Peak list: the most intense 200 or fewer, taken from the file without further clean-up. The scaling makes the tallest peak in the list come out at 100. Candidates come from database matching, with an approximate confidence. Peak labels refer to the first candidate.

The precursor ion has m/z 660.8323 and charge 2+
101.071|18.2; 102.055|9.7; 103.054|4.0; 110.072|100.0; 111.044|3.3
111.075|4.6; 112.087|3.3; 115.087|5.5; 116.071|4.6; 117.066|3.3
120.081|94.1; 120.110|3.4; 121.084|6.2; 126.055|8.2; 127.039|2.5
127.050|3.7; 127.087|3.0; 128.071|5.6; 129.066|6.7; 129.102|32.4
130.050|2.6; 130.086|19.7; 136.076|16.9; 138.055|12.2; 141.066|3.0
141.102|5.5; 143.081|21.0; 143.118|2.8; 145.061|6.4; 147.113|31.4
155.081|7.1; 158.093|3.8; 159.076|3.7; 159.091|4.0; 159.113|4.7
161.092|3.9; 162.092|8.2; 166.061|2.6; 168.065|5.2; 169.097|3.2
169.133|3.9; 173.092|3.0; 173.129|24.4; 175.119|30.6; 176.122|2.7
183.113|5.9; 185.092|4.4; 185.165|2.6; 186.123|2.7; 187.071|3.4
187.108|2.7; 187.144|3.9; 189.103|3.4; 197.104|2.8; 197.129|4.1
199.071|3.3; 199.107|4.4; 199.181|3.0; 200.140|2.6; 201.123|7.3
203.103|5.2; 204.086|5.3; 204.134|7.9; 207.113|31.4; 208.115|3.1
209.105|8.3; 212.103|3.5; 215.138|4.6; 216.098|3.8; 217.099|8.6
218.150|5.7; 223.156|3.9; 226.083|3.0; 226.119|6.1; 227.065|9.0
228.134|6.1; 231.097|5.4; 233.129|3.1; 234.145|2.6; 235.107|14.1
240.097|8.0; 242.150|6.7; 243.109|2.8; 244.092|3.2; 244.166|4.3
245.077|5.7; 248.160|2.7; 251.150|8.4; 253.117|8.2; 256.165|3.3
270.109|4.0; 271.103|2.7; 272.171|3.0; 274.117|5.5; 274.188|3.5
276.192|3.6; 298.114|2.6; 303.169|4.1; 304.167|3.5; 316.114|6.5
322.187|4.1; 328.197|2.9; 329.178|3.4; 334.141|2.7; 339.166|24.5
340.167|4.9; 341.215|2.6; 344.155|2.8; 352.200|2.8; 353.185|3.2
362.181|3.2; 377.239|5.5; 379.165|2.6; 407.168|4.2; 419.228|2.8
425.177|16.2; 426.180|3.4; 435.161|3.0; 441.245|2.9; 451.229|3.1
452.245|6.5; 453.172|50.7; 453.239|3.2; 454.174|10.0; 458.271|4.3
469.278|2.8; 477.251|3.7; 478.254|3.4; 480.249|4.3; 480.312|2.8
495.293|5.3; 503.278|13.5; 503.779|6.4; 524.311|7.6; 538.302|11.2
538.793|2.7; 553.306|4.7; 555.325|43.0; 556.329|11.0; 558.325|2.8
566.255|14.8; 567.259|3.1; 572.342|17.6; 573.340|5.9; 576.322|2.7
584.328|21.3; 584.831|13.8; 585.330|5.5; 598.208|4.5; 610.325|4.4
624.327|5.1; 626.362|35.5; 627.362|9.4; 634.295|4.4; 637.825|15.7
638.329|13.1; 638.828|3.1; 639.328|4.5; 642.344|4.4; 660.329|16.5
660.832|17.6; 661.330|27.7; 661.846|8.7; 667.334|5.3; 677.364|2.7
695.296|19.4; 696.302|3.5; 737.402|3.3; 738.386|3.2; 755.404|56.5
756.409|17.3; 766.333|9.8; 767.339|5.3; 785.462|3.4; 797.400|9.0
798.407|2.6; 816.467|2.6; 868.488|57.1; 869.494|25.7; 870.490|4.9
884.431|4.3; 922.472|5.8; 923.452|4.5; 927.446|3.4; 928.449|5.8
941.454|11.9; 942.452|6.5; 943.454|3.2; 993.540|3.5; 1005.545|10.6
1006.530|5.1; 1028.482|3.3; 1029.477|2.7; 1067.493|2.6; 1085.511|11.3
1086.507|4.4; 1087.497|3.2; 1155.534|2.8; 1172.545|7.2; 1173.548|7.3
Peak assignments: 175.119 = y(1) +R, 274.188 = y(2) +V, 458.271 = y(4) +PS, 555.325 = y(5) +P, 626.362 = y(6) +A, 755.404 = y(7) +E, 868.488 = y(8) +L, 1005.545 = y(9) +H, 503.278 = y(9)++, 538.793 = y(10)++ +A, 130.050 = b(1) +[Acetyl]-S, 245.077 = b(2) +D, 316.114 = b(3) +A, 453.172 = b(4) +H, 566.255 = b(5) +L, 695.296 = b(6) +E, 766.333 = b(7) +A, 158.093 = y(1)-NH3, 441.245 = y(4)-NH3, 538.302 = y(5)-NH3, 227.065 = b(2)-H2O, 435.161 = b(4)-H2O, 102.055 = a(1), 425.177 = a(4), 660.832 = prec++, 322.187 = internal-AHL, 353.185 = internal-APPS, 451.229 = internal-AHLE, 110.072 = immonium H, 112.087 = immonium R-NH3, 111.075 = immonium H isotope, 176.122 = y(1) isotope, 426.180 = a(4) isotope, 454.174 = b(4) isotope, 503.779 = y(9)++ isotope, 556.329 = y(5) isotope, 567.259 = b(5) isotope, 627.362 = y(6) isotope, 661.330 = prec++ isotope, 696.302 = b(6) isotope, 756.409 = y(7) isotope, 767.339 = b(7) isotope, 869.494 = y(8) isotope, 870.490 = y(8) 2nd isotope
Putative peptide: [Acetyl]-SDAHLEAPPSVR
ID confidence: 99%
Modified residues: acetylation on the N-terminus | Monoisotopic mass: 1319.6470 Da | Precursor error: +2.3 ppm | Share of listed intensity explained: 39%

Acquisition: Origin (species): Drosophila melanogaster. Proteolysis: trypsin. Fragmentation was carried out by HCD, with Q Exactive as the instrument.